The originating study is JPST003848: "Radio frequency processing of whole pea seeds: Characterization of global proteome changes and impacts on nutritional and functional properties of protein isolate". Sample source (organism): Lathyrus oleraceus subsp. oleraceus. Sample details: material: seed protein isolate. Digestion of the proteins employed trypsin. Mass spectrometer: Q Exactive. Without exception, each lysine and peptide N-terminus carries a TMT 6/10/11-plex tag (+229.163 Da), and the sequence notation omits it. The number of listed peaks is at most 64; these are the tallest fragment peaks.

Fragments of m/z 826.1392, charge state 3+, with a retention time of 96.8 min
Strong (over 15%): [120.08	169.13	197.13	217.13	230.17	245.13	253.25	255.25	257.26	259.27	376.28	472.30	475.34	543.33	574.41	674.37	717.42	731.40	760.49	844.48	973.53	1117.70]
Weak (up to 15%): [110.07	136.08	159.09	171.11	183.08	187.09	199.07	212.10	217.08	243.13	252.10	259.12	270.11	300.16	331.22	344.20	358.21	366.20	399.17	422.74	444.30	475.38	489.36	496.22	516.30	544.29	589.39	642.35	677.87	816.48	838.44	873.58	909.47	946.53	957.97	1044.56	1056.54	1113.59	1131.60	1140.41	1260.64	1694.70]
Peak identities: [(120.08, "immonium F"), (159.09, "immonium W"), (169.13, "internal-VP-CO"), (171.11, "internal-GL"), (197.13, "internal-VP"), (199.07, "internal-SE-H2O"), (217.08, "internal-SE"), (217.13, "internal-PF-CO"), (230.17, "whole tag"), (243.13, "internal-LE"), (245.13, "internal-PF"), (300.16, "internal-GLE"), (331.22, "a1"), (344.20, "internal-VPF"), (358.21, "internal-PFI"), (376.28, "y1"), (444.30, "a2"), (472.30, "b2"), (475.34, "y2"), (543.33, "b3"), (544.29, "internal-PFIW"), (574.41, "y3"), (674.37, "b4"), (731.40, "b5"), (760.49, "y4"), (816.48, "a6"), (844.48, "b6"), (873.58, "y5"), (973.53, "b7"), (1044.56, "b8"), (1113.59, "b9-H2O"), (1117.70, "y7"), (1131.60, "b9"), (1260.64, "b10")]
Candidates, best first:
1. EIAMGLEASEVPFIWVVK | 0.99
PTMs: only the fixed ones; Chemical formula: C111[13C]8H188N22[15N]2O30S; Calculated monoisotopic mass: 2475.3853 Da; Error: +4.2 ppm; Share of listed intensity explained: 72%; Cleavages seen: 15 of 17; Source protein: Glycosyltransferase (KIW84_073258, A0A9D4ZWD0); Protein's organism: Pisum sativum; Order taken from the database: E1-I2, P12-F13